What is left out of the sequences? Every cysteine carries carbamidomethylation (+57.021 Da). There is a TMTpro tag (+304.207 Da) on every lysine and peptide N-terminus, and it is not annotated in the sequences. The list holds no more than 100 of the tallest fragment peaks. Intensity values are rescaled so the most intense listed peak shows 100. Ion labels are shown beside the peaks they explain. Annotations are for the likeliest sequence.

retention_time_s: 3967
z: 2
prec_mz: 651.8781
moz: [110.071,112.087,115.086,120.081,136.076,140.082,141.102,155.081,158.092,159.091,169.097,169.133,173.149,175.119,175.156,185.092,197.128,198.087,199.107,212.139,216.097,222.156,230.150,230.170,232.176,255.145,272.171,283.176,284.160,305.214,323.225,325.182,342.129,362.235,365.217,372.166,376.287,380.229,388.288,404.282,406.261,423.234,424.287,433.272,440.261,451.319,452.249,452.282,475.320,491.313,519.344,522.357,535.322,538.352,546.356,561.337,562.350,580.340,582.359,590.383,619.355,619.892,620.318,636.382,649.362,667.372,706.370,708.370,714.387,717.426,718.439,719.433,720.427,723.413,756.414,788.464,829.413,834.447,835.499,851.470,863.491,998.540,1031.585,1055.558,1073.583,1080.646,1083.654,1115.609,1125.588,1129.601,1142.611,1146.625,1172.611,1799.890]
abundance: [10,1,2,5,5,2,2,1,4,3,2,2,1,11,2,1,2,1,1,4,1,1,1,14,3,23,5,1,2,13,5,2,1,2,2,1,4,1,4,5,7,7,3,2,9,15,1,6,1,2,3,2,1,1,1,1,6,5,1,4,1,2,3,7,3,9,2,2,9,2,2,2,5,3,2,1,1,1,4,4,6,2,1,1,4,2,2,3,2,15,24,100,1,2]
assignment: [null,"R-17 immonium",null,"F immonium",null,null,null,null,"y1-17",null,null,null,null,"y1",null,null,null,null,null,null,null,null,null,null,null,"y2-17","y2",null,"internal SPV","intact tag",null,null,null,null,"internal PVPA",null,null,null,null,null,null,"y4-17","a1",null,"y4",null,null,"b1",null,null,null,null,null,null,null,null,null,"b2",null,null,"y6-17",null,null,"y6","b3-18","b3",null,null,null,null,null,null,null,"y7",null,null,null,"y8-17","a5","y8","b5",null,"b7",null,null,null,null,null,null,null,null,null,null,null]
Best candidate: FQSPVPAPR
Confidence: almost certain, 99%
PTMs: only the fixed ones | Molecular formula: C54[13C]7H96N14[15N]2O15 | Mass error: -0.0 ppm | Backbone bonds with an ion: 6 of 8 | Protein: Pleckstrin homology-like domain family B member 1 (Phldb1, Q6PDH0) | Residues: 385-393 | Measured neutral mass: 1301.742 Da | Residues the ladder does not order: P4-V5, P6-A7

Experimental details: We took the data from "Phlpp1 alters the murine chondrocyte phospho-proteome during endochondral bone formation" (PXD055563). Sample species: Mus musculus. The sample: material: chondrocytes; extract: total protein (unenriched); fraction: 09. For digestion, trypsin was used. The instrument used was Orbitrap Fusion Lumos.